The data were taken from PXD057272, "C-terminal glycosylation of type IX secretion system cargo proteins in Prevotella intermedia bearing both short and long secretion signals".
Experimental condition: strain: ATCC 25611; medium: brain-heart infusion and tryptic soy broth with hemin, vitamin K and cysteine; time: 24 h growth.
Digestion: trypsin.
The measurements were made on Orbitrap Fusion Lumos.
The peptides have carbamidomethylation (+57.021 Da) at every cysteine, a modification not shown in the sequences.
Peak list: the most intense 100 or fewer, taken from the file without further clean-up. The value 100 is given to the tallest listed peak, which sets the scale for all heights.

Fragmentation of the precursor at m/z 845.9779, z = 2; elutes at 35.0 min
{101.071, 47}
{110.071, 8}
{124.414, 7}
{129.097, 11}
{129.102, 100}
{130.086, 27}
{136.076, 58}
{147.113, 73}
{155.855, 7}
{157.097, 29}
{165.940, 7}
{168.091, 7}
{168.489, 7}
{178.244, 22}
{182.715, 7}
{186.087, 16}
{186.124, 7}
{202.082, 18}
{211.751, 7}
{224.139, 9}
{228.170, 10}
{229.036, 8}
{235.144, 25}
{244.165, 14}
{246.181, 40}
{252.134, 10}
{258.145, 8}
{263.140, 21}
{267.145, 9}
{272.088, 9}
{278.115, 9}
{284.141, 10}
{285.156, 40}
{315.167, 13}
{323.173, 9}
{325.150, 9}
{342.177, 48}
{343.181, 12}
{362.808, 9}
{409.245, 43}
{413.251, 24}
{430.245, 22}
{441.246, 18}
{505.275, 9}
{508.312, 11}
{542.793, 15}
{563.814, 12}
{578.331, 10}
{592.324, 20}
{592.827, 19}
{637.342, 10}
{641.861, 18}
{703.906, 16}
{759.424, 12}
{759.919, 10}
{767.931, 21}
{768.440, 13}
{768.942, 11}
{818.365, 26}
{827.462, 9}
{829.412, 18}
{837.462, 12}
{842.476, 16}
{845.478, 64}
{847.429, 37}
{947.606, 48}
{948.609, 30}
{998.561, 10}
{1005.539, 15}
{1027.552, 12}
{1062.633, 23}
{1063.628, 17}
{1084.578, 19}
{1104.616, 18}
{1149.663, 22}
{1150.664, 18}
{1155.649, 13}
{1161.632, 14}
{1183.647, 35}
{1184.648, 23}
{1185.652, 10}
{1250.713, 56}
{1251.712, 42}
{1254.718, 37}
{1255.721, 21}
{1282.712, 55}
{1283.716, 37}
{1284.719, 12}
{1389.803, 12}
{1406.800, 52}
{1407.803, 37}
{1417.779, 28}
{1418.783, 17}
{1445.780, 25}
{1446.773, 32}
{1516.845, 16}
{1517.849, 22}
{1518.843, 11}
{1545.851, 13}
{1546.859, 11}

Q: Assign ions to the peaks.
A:
mz,ion
147.113,y1
246.181,y2
409.245,y3
508.312,y4
947.606,y8
1062.633,y9
1149.663,y10
1250.713,y11
1406.800,y13
703.906,y13^2+
767.931,y14^2+
157.097,b2
285.156,b3
342.177,b4
441.246,b5
1084.578,b11
542.793,b11^2+
1183.647,b12
592.324,b12^2+
1282.712,b13
641.861,b13^2+
1445.780,b14
130.086,y1-NH3
228.170,y2-H2O
1516.845,y14-H2O
1517.849,y14-NH3
759.424,y14-NH3^2+
267.145,b3-H2O
325.150,b4-NH3
129.102,a2
413.251,a5
1155.649,a12
1254.718,a13
1417.779,a14
837.462,precursor-NH3^2+
186.087,QG internal
235.144,VY-CO internal
258.145,GVT internal
263.140,VY internal
101.071,imm(Q)
136.076,imm(Y)
343.181,b4 iso1
592.827,b12^2+ iso1
759.919,y14-NH3^2+ iso1
768.440,y14^2+ iso1
768.942,y14^2+ iso2
948.609,y8 iso1
1063.628,y9 iso1
1150.664,y10 iso1
1184.648,b12 iso1
1185.652,b12 iso2
1251.712,y11 iso1
1255.721,a13 iso1
1283.716,b13 iso1
1284.719,b13 iso2
1407.803,y13 iso1
1418.783,a14 iso1
1446.773,b14 iso1
1518.843,y14-NH3 iso1

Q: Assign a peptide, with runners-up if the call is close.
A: GVQGVTSN[Deamidated]RLAVVYVK
Match confidence: almost certain, 99%